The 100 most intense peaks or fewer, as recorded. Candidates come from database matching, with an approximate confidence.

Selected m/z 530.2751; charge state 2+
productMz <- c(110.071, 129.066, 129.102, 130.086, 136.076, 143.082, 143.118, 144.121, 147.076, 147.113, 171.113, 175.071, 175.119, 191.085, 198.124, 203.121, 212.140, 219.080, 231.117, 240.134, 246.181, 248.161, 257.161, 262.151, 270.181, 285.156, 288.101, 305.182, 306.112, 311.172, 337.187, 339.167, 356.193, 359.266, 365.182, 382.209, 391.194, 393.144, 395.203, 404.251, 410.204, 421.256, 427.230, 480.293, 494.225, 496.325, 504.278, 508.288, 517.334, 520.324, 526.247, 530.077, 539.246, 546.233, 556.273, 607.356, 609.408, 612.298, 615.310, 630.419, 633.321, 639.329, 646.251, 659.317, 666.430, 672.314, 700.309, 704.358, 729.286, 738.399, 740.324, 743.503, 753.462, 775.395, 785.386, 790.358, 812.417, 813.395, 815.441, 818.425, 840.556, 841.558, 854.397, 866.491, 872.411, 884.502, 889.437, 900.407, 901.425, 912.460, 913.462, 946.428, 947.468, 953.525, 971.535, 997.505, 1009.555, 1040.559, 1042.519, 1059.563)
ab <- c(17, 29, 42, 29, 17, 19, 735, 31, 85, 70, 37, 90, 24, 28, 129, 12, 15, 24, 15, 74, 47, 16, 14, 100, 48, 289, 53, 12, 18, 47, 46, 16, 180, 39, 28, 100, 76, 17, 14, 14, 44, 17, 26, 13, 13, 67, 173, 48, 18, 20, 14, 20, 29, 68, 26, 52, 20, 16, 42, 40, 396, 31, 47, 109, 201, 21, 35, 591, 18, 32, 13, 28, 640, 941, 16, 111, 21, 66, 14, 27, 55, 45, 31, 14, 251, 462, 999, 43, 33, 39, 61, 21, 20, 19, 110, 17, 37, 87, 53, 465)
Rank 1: (+57.02)-INAAEIESR
Match probability: 0.85
Other contenders: other, probability 0.15
Formula: C43H74N14O17
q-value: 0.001
From protein: Tyrosine-protein phosphatase non-receptor type 11 (PTPN11, Q06124)
Position in protein: 221-229
Observed mass: 1058.536 Da
Peak annotations: internal AA = 143.082, a1 = 143.118, a1 iso1 = 144.121, b1 = 171.113, y1 = 175.119, a2 = 257.161, y2 = 262.151, b2 = 285.156, b3-NH3 = 339.167, b3 = 356.193, y3 = 391.194, b4-NH3 = 410.204, b4 = 427.230, y4 = 504.278, b5-NH3 = 539.246, b5 = 556.273, y5-H2O = 615.310, y5 = 633.321, y6 = 704.358, y7 = 775.395, y8-NH3 = 872.411, y8 = 889.437

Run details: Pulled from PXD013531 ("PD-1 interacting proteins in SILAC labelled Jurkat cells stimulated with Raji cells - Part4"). Species of origin: Homo sapiens. The protease here was trypsin. Tandem mass spectra were obtained on Orbitrap Fusion Lumos. Multiply charged fragments may be listed at their singly charged m/z, since the data were charge-deconvoluted.